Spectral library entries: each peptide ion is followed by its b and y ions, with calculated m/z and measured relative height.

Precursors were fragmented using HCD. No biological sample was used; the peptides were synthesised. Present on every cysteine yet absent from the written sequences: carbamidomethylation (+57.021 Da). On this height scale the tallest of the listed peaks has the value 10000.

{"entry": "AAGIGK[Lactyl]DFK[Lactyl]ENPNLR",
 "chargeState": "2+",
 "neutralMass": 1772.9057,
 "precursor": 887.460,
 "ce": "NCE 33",
 "mzs": [143.081, 175.119, 200.103, 288.203, 313.187, 370.208, 402.246, 499.299, 545.288, 570.325, 613.342, 685.352, 742.384, 832.420, 942.500, 1089.569, 1204.596, 1275.622, 1404.712, 1461.733, 1574.817, 1631.839],
 "intensities": [1000, 3037, 3542, 675, 594, 247, 510, 6240, 128, 465, 4690, 447, 4929, 137, 4497, 6157, 9355, 152, 2023, 10000, 172, 381],
 "ion": ["b2", "y1", "b3", "y2", "b4", "b5", "y3", "y4", "y8^2+", "b6", "y5", "b7", "y6", "b8", "y7", "y8", "y9", "b11", "y10", "y11", "y12", "y13"]}

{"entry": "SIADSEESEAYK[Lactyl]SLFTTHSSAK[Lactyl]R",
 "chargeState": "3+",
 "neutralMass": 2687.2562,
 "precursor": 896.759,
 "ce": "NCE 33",
 "mzs": [175.119, 201.123, 272.160, 375.235, 379.201, 387.187, 446.272, 474.219, 480.249, 533.304, 553.783, 620.336, 653.841, 753.899, 757.395, 835.431, 858.443, 865.394, 870.949, 935.471, 959.490, 978.987, 1043.508, 1106.559, 1108.029, 1151.545, 1209.059, 1219.643, 1244.577, 1306.675, 1506.791, 1669.854, 1740.891],
 "intensities": [4556, 10000, 1956, 695, 552, 1013, 836, 471, 693, 1417, 1099, 4507, 1825, 2313, 3774, 3459, 3594, 579, 3506, 1993, 6763, 3777, 2537, 7100, 950, 3169, 1954, 4097, 3391, 9600, 3142, 1747, 1097],
 "ion": ["y1", "b2", "b3", "y2", "y6^2+", "b4", "y3", "b5", "y8^2+", "y4", "y9^2+", "y5", "y11^2+", "y12^2+", "y6", "y13^2+", "y7", "b15^2+", "y14^2+", "y15^2+", "y8", "y16^2+", "y17^2+", "y9", "y18^2+", "y19^2+", "y20^2+", "y10", "y21^2+", "y11", "y12", "y13", "y14"]}

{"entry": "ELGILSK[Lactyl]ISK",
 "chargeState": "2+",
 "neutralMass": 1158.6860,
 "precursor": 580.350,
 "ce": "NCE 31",
 "mzs": [147.113, 234.145, 243.134, 300.155, 347.229, 374.234, 407.239, 413.239, 515.829, 547.345, 634.377, 747.461, 917.567, 926.556],
 "intensities": [5200, 2981, 9951, 7505, 2656, 665, 304, 665, 488, 1261, 5864, 10000, 6245, 225],
 "ion": ["y1", "y2", "b2", "b3", "y3", "y6^2+", "b7^2+", "b4", "y9^2+", "y4", "y5", "y6", "y8", "b8"]}

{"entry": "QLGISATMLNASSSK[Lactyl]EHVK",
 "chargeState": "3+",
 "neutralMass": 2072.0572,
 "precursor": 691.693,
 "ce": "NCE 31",
 "mzs": [147.113, 242.150, 246.181, 299.171, 356.703, 383.240, 400.219, 443.735, 487.251, 512.283, 522.770, 570.325, 579.791, 636.333, 671.372, 701.853, 712.399, 752.377, 781.398, 787.896, 799.431, 802.413, 831.412, 886.463, 915.497, 916.465, 973.495, 1044.532, 1100.577, 1158.575, 1271.659, 1402.699, 1503.747],
 "intensities": [8062, 8447, 3081, 3345, 612, 8740, 1334, 2654, 247, 2238, 1071, 536, 1036, 1536, 3672, 1240, 3259, 2830, 1005, 559, 4946, 2037, 2399, 6187, 159, 1495, 10000, 5103, 81, 8452, 4568, 1105, 1088],
 "ion": ["y1", "b2", "y2", "b3", "y5^2+", "y3", "y6^2+", "y7^2+", "y8^2+", "y4", "y9^2+", "b6", "y10^2+", "y11^2+", "b7", "y12^2+", "y5", "y13^2+", "b15^2+", "y14^2+", "y6", "b8", "y15^2+", "y7", "b9", "y17^2+", "y8", "y9", "b11", "y10", "y11", "y12", "y13"]}

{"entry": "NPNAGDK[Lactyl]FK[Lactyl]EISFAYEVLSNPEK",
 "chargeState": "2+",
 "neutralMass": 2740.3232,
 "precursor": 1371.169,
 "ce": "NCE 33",
 "mzs": [147.113, 212.103, 276.155, 326.146, 373.208, 397.183, 454.204, 487.251, 569.231, 574.283, 687.367, 769.348, 786.436, 915.478, 916.416, 1078.542, 1116.532, 1149.579, 1245.575, 1296.647, 1383.679, 1496.763, 1625.806, 1825.922, 1972.990],
 "intensities": [1179, 5454, 780, 1899, 10000, 2092, 682, 2445, 2009, 4990, 4678, 1616, 2861, 2140, 1447, 3264, 877, 2445, 1271, 2264, 4800, 2925, 2739, 1665, 1058],
 "ion": ["y1", "b2", "y2", "b3", "y3", "b4", "b5", "y4", "b6", "y5", "y6", "b7", "y7", "y8", "b8", "y9", "b9", "y10", "b10", "y11", "y12", "y13", "y14", "y15", "y16"]}

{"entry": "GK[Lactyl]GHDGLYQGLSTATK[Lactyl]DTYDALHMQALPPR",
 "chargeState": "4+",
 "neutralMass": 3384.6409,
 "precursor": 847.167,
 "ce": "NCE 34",
 "mzs": [175.119, 258.145, 272.172, 315.166, 369.182, 369.224, 450.714, 452.225, 475.255, 482.309, 514.743, 543.254, 553.346, 567.252, 567.316, 599.796, 624.274, 624.830, 643.656, 681.404, 706.361, 737.358, 756.885, 812.445, 814.398, 900.421, 902.422, 914.457, 937.450, 949.504, 964.980, 1000.499, 1006.482, 1028.480, 1043.508, 1051.023, 1062.588, 1069.505, 1085.501, 1094.539, 1133.625, 1198.585, 1248.652, 1411.715, 1457.702, 1512.763, 1627.790, 1827.906],
 "intensities": [1918, 718, 698, 130, 237, 10000, 391, 709, 759, 1259, 386, 1168, 1439, 585, 174, 370, 361, 246, 175, 2039, 486, 2771, 1342, 2817, 1874, 2595, 576, 1450, 165, 4277, 2222, 936, 218, 1815, 237, 746, 1591, 262, 3491, 997, 2102, 1482, 1749, 1118, 222, 921, 1069, 238],
 "ion": ["y1", "b2", "y2", "b3", "b7^2+", "y3", "b8^2+", "b4", "y8^2+", "y4", "b9^2+", "b10^2+", "y5", "b5", "y10^2+", "b11^2+", "b6", "y11^2+", "y16^3+", "y6", "y12^2+", "b7", "y13^2+", "y7", "y14^2+", "b8", "b24^3+", "y15^2+", "b17^2+", "y8", "y16^2+", "y17^2+", "b27^3+", "b9", "y28^3+", "y18^2+", "y9", "b19^2+", "b10", "y19^2+", "y10", "b11", "y11", "y12", "b14", "y13", "y14", "y15"]}

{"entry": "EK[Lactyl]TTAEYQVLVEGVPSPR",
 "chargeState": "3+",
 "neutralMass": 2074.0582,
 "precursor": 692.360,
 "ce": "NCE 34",
 "mzs": [175.119, 272.172, 330.166, 448.206, 456.257, 512.235, 555.325, 561.769, 603.298, 612.346, 732.341, 741.389, 840.457, 895.404, 953.541, 1023.463, 1052.610, 1122.531],
 "intensities": [6753, 772, 681, 1232, 7432, 555, 1235, 1321, 844, 10000, 6172, 7524, 8926, 1904, 4292, 1879, 1642, 1525],
 "ion": ["y1", "y2", "b2", "b7^2+", "y4", "b8^2+", "y5", "b9^2+", "b5", "y6", "b6", "y7", "y8", "b7", "y9", "b8", "y10", "b9"]}

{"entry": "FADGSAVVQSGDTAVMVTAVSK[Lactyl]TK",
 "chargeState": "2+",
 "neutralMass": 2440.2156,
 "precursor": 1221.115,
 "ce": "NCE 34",
 "mzs": [147.113, 219.113, 248.160, 334.140, 448.277, 535.309, 549.230, 634.377, 648.299, 705.414, 806.462, 905.530, 1036.571, 1135.639, 1479.772, 1566.804, 1793.931],
 "intensities": [1603, 2308, 2397, 3760, 3716, 10000, 4917, 4578, 4692, 5337, 9258, 2788, 7148, 2371, 2896, 3149, 4329],
 "ion": ["y1", "b2", "y2", "b3", "y3", "y4", "b6", "y5", "b7", "y6", "y7", "y8", "y9", "y10", "y14", "y15", "y17"]}

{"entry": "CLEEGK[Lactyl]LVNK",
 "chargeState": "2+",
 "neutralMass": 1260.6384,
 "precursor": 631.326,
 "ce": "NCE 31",
 "mzs": [147.113, 261.156, 360.224, 365.727, 473.308, 589.229, 673.424, 730.446, 859.488, 902.429, 988.531, 1101.615],
 "intensities": [4561, 5957, 2322, 207, 3362, 631, 454, 4280, 5107, 95, 10000, 753],
 "ion": ["y1", "y2", "y3", "y6^2+", "y4", "b5", "y5", "y6", "y7", "b7", "y8", "y9"]}

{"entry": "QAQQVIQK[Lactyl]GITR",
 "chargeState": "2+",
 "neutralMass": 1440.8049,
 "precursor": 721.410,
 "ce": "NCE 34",
 "mzs": [175.119, 200.103, 276.167, 328.162, 446.272, 456.220, 646.388, 657.380, 774.447, 887.531, 986.599, 1114.658, 1242.716, 1313.754],
 "intensities": [3481, 2172, 919, 3113, 3477, 574, 2451, 1044, 5513, 10000, 4998, 4504, 3567, 731],
 "ion": ["y1", "b2", "y2", "b3", "y4", "b4", "y5", "y11^2+", "y6", "y7", "y8", "y9", "y10", "y11"]}

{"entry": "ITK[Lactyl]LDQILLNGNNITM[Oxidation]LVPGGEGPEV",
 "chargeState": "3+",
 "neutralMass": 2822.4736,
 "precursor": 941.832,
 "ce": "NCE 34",
 "mzs": [215.139, 344.182, 401.203, 415.255, 528.339, 644.289, 741.341, 755.417, 771.425, 884.509, 997.593, 1110.677],
 "intensities": [495, 2629, 2554, 1649, 1021, 631, 10000, 707, 1759, 2467, 1237, 745],
 "ion": ["b2", "y3", "y4", "b3", "b4", "y7", "y8", "b13^2+", "b6", "b7", "b8", "b9"]}

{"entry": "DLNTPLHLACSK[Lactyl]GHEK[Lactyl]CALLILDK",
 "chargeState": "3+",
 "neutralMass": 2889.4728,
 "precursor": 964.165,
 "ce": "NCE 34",
 "mzs": [147.113, 229.118, 262.140, 343.161, 375.224, 444.209, 488.308, 601.392, 714.476, 734.895, 791.405, 904.489, 1089.009],
 "intensities": [6997, 4761, 10000, 3120, 7007, 2800, 3879, 1696, 765, 861, 2401, 1963, 893],
 "ion": ["y1", "b2", "y2", "b3", "y3", "b4", "y4", "y5", "y6", "y12^2+", "b7", "b8", "b18^2+"]}

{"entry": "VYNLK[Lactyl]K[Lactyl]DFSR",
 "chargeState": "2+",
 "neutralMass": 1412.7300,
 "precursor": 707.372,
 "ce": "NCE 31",
 "mzs": [175.119, 262.151, 263.139, 377.182, 409.219, 462.743, 490.266, 519.285, 524.246, 576.306, 620.316, 724.362, 924.479, 1005.525, 1037.563, 1151.605, 1152.594, 1314.669],
 "intensities": [5874, 5103, 5513, 5664, 3044, 1063, 654, 570, 3655, 251, 309, 7207, 10000, 144, 3582, 4663, 4226, 208],
 "ion": ["y1", "y2", "b2", "b3", "y3", "y6^2+", "b4", "y7^2+", "y4", "y8^2+", "b9^2+", "y5", "y6", "b7", "y7", "y8", "b8", "y9"]}